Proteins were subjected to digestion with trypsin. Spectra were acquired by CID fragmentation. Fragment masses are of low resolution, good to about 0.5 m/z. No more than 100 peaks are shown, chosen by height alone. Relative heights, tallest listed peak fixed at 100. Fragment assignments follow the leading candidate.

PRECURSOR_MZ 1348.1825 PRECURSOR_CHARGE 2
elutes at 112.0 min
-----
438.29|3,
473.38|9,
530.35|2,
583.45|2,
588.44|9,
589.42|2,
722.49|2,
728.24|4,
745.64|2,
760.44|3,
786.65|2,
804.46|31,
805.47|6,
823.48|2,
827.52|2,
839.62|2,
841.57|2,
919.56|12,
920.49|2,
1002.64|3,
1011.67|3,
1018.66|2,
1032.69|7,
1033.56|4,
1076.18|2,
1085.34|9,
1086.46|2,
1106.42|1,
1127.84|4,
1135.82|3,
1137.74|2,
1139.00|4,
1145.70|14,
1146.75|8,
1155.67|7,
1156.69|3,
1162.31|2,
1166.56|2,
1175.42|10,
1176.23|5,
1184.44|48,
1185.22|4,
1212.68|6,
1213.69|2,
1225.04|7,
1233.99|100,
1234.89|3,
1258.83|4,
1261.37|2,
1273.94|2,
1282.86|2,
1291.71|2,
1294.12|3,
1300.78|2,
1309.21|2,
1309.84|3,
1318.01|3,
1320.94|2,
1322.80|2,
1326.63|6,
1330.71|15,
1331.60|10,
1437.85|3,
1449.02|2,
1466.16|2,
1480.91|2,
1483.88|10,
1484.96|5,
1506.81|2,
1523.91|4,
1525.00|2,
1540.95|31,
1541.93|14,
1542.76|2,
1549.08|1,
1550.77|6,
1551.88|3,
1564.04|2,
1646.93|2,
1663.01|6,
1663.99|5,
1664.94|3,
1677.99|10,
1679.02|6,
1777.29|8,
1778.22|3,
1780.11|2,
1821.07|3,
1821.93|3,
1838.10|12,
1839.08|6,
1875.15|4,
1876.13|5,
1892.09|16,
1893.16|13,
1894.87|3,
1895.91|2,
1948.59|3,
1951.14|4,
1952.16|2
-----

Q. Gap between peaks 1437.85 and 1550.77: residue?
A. The peaks are 112.92 apart, matching leucine or isoleucine (L/I) with residue mass 113.08.

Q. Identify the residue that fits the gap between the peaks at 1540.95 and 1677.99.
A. The step is 137.04; histidine (H) has residue mass 137.06 and matches it.

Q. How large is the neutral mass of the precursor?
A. That works out to 2694.350 Da: (m/z − 1.00728) × 2.

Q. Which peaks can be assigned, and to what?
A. 473.38 -> y(4); 588.44 -> y(5) +D; 804.46 -> y(7) +TD; 919.56 -> y(8) +D; 1032.69 -> y(9) +I; 1145.70 -> y(10) +L; 1258.83 -> y(11) +I; 1483.88 -> y(13) +PQ; 1540.95 -> y(14) +G; 1677.99 -> y(15) +H; 1838.10 -> y(16) +C[+57.0215]; 1951.14 -> y(17) +I; 1011.67 -> y(18)++ +A; 1085.34 -> y(19)++ +F; 1135.82 -> y(20)++ +T; 1184.44 -> y(21)++ +P; 1233.99 -> y(22)++ +V; 1155.67 -> b(10); 1212.68 -> b(11) +G; 1309.84 -> b(12) +P; 1437.85 -> b(13) +Q; 1550.77 -> b(14) +I; 1892.09 -> b(17) +LID; 1523.91 -> y(14)-NH3; 1821.07 -> y(16)-NH3; 1002.64 -> y(18)-H2O++; 1175.42 -> y(21)-H2O++; 1291.71 -> b(12)-H2O; 1875.15 -> b(17)-NH3; 589.42 -> y(5) isotope; 805.47 -> y(7) isotope; 920.49 -> y(8) isotope; 1033.56 -> y(9) isotope; 1146.75 -> y(10) isotope; 1156.69 -> b(10) isotope; 1213.69 -> b(11) isotope; 1484.96 -> y(13) isotope; 1525.00 -> y(14)-NH3 isotope; 1541.93 -> y(14) isotope; 1551.88 -> b(14) isotope; 1679.02 -> y(15) isotope; 1821.93 -> y(16)-NH3 isotope; 1839.08 -> y(16) isotope; 1876.13 -> b(17)-NH3 isotope; 1893.16 -> b(17) isotope; 1952.16 -> y(17) isotope

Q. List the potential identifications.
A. NDVPTFAIC[+57.0215]HGPQILIDTDDLKGR
Confidence: 0.99

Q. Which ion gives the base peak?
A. The ion y(22)++ accounts for m/z 1233.99: the last 22 residues (VPTFAICHGPQILIDTDDLKGR), charge 2+.

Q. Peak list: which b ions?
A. b10, b11, b12, b13, b14 and b17.